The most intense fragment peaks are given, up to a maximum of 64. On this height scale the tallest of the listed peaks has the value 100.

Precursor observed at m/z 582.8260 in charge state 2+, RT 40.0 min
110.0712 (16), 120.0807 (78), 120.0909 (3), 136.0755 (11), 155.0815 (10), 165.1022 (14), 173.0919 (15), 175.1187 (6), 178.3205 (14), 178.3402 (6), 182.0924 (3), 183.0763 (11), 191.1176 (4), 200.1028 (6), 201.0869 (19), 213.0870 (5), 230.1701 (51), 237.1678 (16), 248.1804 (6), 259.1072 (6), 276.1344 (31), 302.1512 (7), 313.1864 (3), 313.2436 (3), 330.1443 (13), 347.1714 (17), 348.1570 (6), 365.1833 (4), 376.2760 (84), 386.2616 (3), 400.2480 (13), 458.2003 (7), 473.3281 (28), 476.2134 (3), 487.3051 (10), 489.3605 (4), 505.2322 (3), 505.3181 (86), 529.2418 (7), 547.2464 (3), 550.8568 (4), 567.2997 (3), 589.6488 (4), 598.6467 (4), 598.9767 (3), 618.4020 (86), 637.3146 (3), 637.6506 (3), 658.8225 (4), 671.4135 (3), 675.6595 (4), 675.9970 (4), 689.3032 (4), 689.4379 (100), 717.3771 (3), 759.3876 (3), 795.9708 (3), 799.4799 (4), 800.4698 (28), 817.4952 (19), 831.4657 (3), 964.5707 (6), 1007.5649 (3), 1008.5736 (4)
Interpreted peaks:
  689.4379 y4
  505.3181 y2
  618.4020 y3
  376.2760 y1
  120.0807 F immonium
  230.1701 intact tag
  276.1344 int(FQ)
  800.4698 y5-17
  817.4952 y5
  201.0869 b2
  347.1714 int(AFQ)
  173.0919 a2
  400.2480 y5-18^2
  330.1443 b3-18
  183.0763 b2-18
  487.3051 y2-18
  529.2418 b5-18
  458.2003 b4-18
  348.1570 b3
  964.5707 y6
  200.1028 int(QA)
  799.4799 y5-18
  476.2134 b4
  547.2464 b5
  313.1864 int(QAL)
Peptide: EAFQALEK(tmt)
Assignment confidence: 99%
Next best: nothing close
Molecular formula: C50[13C]4H86N11[15N]O16 | Calculated monoisotopic mass: 1163.6389 Da | Bond coverage: 6 of 7 | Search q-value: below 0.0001 | Source protein: Twinfilin-1 (TWF1, Q12792) | Organism: Homo sapiens

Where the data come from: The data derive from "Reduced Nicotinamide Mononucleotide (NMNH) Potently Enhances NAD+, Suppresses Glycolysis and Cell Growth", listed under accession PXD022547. Species: Homo sapiens. Conditions of this sample: material: cultured cells. Peptides were produced with trypsin as the protease. Note that the data were acquired on Orbitrap Fusion Lumos with HCD fragmentation.